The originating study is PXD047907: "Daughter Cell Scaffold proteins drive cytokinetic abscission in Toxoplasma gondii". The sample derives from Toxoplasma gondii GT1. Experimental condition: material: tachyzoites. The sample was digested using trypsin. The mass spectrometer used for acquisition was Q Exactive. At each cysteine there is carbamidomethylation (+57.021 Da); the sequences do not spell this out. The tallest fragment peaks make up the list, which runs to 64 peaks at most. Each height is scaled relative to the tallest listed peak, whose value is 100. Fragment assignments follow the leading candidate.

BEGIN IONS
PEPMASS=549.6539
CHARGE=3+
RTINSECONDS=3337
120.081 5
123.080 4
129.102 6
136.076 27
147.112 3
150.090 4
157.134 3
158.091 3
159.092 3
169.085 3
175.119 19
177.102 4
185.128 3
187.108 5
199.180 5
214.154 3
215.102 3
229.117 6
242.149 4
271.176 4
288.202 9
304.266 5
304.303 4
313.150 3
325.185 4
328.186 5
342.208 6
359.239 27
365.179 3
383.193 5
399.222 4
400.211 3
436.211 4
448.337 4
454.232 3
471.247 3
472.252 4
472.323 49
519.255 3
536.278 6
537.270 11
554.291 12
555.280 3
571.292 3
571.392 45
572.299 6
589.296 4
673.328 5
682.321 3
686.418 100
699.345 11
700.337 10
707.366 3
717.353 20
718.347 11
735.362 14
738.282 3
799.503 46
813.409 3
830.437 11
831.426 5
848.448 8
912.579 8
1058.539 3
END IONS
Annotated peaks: y1 = 175.12, y2 = 288.20, y3 = 359.24, y4 = 472.32, y5 = 571.39, y6 = 686.42, y7 = 799.50, y8 = 912.58, b2 = 242.15, b6 = 572.30, b7 = 735.36, b8 = 848.45, y1-17 = 158.09, b4-17 = 383.19, b5-17 = 454.23, b6-18 = 554.29, b6-17 = 555.28, b7-18 = 717.35, b8-18 = 830.44, b8-17 = 831.43, b10-18 = 1058.54, a2 = 214.15, a3 = 271.18, a7 = 707.37, int LA-28 = 157.13, int LA = 185.13, int DV-28 = 187.11, int DV = 215.10, int ID = 229.12, int IDV = 328.19, int DVLA = 399.22, immonium Y = 136.08
Likeliest peptide: QLGTATYLIDVLALR (0.99)
Modifications: none
Elemental formula: C75H127N19O22
Calculated mass: 1645.9403 Da
Bond coverage: 10 of 14
Order not shown by the fragments: Q1-L2, G3-T6